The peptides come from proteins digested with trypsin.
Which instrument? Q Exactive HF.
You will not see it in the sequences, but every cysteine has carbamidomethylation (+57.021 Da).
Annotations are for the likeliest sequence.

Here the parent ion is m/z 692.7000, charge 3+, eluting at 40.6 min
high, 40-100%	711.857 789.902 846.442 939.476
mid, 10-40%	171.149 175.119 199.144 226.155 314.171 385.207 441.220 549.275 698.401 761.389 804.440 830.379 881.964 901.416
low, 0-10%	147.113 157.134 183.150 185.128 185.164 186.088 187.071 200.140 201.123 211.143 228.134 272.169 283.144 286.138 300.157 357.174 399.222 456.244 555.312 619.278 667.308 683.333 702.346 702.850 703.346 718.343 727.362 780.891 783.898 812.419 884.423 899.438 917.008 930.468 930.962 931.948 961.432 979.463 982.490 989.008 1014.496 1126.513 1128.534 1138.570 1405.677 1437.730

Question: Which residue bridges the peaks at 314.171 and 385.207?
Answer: The spacing of 71.036 matches alanine (A), whose residue mass is 71.037.

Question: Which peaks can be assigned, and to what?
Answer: 175.119 y1 +R; 441.220 y3 +HE; 884.423 y8; 549.275 y10++ +GR; 711.857 y13++ +PID; 761.389 y14++ +V; 789.902 y15++ +G; 846.442 y16++ +L; 881.964 y17++ +A; 939.476 y18++ +D; 989.008 y19++ +V; 199.144 b2 +VV; 314.171 b3 +D; 385.207 b4 +A; 555.312 b6 +LG; 1405.677 y13-NH3; 702.850 y13-H2O++; 703.346 y13-NH3++; 780.891 y15-H2O++; 930.468 y18-H2O++; 930.962 y18-NH3++; 171.149 a2; 157.134 internal-AL-CO; 183.150 internal-PI-CO; 185.128 internal-AL; 187.071 internal-DA; 201.123 internal-LS; 211.143 internal-PI; 286.138 internal-VDA; 300.157 internal-DAL; 357.174 internal-DALG; 399.222 internal-VDAL

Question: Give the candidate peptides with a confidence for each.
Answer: VVDALGVPIDGRGALSDHER
Posterior probability: 0.99
Close rivals: none

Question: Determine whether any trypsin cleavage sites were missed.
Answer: 1, C-terminal to R12.

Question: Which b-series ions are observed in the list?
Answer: b2, b3, b4 and b6.